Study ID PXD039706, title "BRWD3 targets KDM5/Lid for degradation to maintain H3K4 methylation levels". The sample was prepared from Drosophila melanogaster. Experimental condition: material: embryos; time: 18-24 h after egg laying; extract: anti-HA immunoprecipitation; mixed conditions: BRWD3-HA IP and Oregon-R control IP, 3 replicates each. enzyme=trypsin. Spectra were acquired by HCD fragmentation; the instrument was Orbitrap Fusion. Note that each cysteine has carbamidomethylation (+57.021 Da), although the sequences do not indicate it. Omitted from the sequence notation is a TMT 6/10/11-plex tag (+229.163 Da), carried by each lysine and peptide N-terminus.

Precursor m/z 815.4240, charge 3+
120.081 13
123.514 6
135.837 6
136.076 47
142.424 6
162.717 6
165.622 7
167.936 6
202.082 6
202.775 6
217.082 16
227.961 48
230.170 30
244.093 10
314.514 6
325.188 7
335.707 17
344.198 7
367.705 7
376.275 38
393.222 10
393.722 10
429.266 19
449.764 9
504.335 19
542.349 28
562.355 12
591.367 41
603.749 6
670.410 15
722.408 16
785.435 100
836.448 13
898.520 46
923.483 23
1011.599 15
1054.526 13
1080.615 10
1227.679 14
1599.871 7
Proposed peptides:
1) QALQDLLSEYMSNMSQK (0.99)
Calculated monoisotopic mass: 2443.2493 Da | Mass error: +0.4 ppm | Intensity explained: 71% | Bonds covered: 14 of 16 | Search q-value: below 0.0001 | Measured neutral mass: 2443.250 Da | Order taken from the database: Q1-A2, S8-E9
Fragment ions:
- Y immonium, 136.076
- internal-SN, 202.082
- internal-SE, 217.082
- cleaved tag, 230.170
- internal-QD, 244.093
- y_1, 376.275
- b_2, 429.266
- y_2, 504.335
- b_3, 542.349
- y_3, 591.367
- b_4, 670.410
- y_4, 722.408
- b_5, 785.435
- y_5, 836.448
- b_6, 898.520
- y_6, 923.483
- b_7, 1011.599
- y_7, 1054.526
- b_9, 1227.679